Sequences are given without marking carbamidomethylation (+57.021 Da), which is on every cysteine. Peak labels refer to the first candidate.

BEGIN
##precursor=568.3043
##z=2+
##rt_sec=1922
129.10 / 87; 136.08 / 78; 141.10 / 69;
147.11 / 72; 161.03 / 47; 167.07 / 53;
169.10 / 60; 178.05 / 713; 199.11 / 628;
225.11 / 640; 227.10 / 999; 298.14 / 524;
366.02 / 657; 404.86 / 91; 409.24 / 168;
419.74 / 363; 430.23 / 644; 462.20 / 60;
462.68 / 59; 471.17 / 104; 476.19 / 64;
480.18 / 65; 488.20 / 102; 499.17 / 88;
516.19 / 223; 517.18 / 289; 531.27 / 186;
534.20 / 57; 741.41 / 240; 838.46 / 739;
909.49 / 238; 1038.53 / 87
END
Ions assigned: 227.10 [b2], 838.46 [y8], 430.23 [y4], 199.11 [a2], 298.14 [b3], 419.74 [y8^2+], 741.41 [y7], 909.49 [y9], 531.27 [y5], 409.24 [internal-PPIT], 1038.53 [y10], 129.10 [y1-18], 147.11 [y1], 141.10 [internal-AP-28], 169.10 [internal-AP]
Peptide matches:
#1 PEAPPITPGEK (confidence 99%)
PTMs: none; Cleavages seen: 7 of 10; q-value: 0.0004; Residues the ladder does not order: P5-I6, P8-E10

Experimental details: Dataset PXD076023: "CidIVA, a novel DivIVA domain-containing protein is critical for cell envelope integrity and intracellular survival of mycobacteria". Sample details: organism: Mycobacterium smegmatis; material: cell lysate immunoprecipitate; treatment: anti-FLAG pull-down; time: 12 h growth. Digestion enzyme: trypsin. The measurements used orbitrap as the mass spectrometer and HCD for fragmentation.